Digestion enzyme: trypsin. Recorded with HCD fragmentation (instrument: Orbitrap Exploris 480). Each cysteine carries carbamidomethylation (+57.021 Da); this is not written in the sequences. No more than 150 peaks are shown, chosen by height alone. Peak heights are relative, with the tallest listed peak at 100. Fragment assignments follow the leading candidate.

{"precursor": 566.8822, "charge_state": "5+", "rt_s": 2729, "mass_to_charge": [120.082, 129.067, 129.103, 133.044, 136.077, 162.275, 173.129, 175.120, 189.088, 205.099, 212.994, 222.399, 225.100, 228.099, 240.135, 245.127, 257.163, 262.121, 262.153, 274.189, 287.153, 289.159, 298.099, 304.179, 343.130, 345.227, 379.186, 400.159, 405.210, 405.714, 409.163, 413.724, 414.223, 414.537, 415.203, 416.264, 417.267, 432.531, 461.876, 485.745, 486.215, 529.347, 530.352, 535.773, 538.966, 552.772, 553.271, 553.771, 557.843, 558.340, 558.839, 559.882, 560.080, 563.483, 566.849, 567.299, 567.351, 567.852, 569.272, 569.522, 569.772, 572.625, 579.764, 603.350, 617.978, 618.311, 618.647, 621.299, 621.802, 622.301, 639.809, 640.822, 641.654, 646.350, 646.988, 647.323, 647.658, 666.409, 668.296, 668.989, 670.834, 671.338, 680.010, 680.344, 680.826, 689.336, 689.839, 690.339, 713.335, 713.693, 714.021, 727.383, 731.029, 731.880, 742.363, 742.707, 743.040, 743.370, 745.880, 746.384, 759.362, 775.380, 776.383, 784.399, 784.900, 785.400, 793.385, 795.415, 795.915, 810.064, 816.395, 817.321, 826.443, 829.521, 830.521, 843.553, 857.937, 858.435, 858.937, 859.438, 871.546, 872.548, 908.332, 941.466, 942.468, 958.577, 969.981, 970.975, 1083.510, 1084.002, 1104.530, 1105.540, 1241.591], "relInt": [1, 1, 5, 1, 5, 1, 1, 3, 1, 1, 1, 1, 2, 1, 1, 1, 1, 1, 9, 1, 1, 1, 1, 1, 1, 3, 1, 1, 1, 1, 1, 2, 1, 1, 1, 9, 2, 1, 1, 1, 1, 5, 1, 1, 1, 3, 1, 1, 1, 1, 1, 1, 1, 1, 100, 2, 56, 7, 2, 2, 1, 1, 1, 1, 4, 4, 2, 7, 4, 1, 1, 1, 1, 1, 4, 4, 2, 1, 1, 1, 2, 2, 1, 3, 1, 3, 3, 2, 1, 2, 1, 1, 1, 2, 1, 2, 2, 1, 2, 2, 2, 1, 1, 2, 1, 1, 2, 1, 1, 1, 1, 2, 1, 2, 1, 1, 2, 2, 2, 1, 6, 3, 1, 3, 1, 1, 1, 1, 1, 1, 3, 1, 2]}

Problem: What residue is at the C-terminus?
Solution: R, that is, arginine.

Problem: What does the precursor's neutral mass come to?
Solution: 2829.375 Da = 5 × (m/z − 1.00728).

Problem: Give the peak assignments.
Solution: y1 = 175.120, y2 = 274.189, y3 = 345.227, y4 = 416.264, y5 = 529.347, y6 = 666.409, y7 = 826.443, y7^2 = 413.724, y8 = 941.466, y9 = 1104.530, y9^2 = 552.772, y10 = 1241.591, y10^2 = 621.299, y10^3 = 414.537, y11^2 = 670.834, y12^2 = 727.383, y13^2 = 784.399, y14^2 = 857.937, y15^3 = 617.978, y16^2 = 969.981, y16^3 = 646.988, y17^3 = 680.010, y18^3 = 713.693, y19^3 = 742.707, b2 = 257.163, b7 = 793.385, b12^2 = 689.336, b13^2 = 745.880, b14^2 = 795.415, b17^3 = 668.989, y7-NH3^2 = 405.210, b2-NH3 = 240.135, b7-H2O = 775.380, b12-NH3^2 = 680.826, p-NH3^5 = 563.483, internal ST = 189.088, internal SH = 225.100, internal FN = 262.121, internal CH = 298.099, internal SHFN = 486.215, imm F = 120.082, imm C(cam) = 133.044, imm Y = 136.077, y7-NH3^2+i = 405.714, y7^2+i = 414.223, y4+i = 417.267, y5+i = 530.352, y9^2+i = 553.271, y9^2+2i = 553.771, y15^3+i = 618.311, y15^3+2i = 618.647, y10^2+i = 621.802, y10^2+2i = 622.301, y16^3+i = 647.323, y16^3+2i = 647.658, y11^2+i = 671.338, b12^2+i = 689.839, b12^2+2i = 690.339, y19^3+i = 743.040, y19^3+2i = 743.370, b13^2+i = 746.384, b7-H2O+i = 776.383, y13^2+i = 784.900, y13^2+2i = 785.400, b14^2+i = 795.915, y14^2+i = 858.435, y14^2+2i = 858.937, y14^2+3i = 859.438, y8+i = 942.468, y9+i = 1105.540

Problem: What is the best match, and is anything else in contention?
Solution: KQQGYSTVSHFNIVHYDCHLAAVR (high, 99%)